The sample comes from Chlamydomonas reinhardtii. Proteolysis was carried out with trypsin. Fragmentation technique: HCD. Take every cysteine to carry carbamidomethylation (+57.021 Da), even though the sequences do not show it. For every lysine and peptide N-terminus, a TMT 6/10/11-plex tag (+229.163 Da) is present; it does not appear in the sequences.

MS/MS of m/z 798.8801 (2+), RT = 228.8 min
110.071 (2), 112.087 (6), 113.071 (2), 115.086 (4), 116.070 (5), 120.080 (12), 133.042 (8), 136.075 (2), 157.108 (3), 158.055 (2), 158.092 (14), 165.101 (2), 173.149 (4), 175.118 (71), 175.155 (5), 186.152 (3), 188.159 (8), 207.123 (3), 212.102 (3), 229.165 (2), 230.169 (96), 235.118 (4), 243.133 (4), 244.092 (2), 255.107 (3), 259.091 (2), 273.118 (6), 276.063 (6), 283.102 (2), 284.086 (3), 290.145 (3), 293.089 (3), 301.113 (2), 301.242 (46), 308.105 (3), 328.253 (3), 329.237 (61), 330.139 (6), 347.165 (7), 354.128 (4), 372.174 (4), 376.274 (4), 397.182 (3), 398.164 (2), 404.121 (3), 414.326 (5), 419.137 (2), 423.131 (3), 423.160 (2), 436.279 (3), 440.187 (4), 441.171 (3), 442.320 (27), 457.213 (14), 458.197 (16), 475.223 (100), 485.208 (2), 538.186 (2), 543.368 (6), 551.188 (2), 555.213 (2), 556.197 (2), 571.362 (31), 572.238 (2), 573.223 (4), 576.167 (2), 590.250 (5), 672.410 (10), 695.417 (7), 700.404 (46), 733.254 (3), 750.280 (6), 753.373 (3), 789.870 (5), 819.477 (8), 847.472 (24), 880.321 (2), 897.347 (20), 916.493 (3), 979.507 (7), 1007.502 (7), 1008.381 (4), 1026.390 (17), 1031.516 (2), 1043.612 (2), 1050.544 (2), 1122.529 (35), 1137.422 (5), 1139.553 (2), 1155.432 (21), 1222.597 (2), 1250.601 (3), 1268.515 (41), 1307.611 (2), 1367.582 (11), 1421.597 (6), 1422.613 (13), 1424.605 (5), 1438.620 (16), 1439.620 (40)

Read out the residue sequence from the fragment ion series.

The precursor's neutral mass is 1595.746 Da, given m/z 798.8801 and charge 2+.

y fragments, read from the C-terminus, starting with one water and one proton (19.018):
y1 175.118: +156.100 = R
y2 290.145: +115.027 = D
y3 347.165: +57.020 = G
y4 475.223: +128.058 = Q
y5 590.250: +115.027 = D
y6 750.280: +160.030 = C(+57.02)
y7 897.347: +147.067 = F
y8 1026.390: +129.043 = E
y9 1155.432: +129.042 = E
y10 1268.515: +113.083 = L/I
The whole peptide (MH+) lies 328.24 above the last y ion, matching V with the terminal +229.16

The b-ion series, read from the N-terminus, with a start of 1.007 (one proton):
b1 329.237: +328.230 = V with the terminal +229.16
b2 442.320: +113.083 = L/I
b3 571.362: +129.042 = E
b4 700.404: +129.042 = E
b5 847.472: +147.068 = F
b6 1007.502: +160.030 = C(+57.02)
b7 1122.529: +115.027 = D
b9 1307.611: +185.082 = a gap that fits A + N, or G + Q (order open)
From the final b ion to the whole peptide (MH+ minus water): 271.13 = a gap that fits D + R (order open)

With a calculated mass of 1595.745 Da, VIEEFCDQGDR is the matched peptide. Telling L from I takes more than these masses.

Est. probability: 99%
Marked peaks: 475.22 y4 | 230.17 cleaved tag | 175.12 y1 | 329.24 b1 | 301.24 a1 | 700.40 b4 | 1268.52 y10 | 1122.53 b7 | 571.36 b3 | 442.32 b2 | 847.47 b5 | 1155.43 y9 | 897.35 y7 | 1026.39 y8 | 458.20 y4-NH3 | 457.21 y4-H2O | 158.09 y1-NH3 | 120.08 F immonium | 672.41 a4 | 819.48 a5 | 133.04 C(cam) immonium | 347.17 y3 | 979.51 a6 | 1007.50 b6 | 273.12 y2-NH3 | 330.14 y3-NH3 | 112.09 R-NH3 immonium | 750.28 y6 | 276.06 internal CD | 543.37 a3 | 414.33 a2 | 590.25 y5 | 1137.42 y9-H2O | 789.87 p-H2O²⁺ | 1008.38 y8-H2O | 573.22 y5-NH3 | 372.17 internal IEE | 243.13 internal IE | 404.12 internal CDQ | 308.11 internal FC | 423.13 internal FCD | 290.15 y2 | 157.11 y1-H2O | 733.25 y6-NH3 | 259.09 internal EE | 301.11 internal DQG | 244.09 internal DQ | 880.32 y7-NH3 | 572.24 y5-H2O | 1307.61 b9 | 551.19 internal FCDQ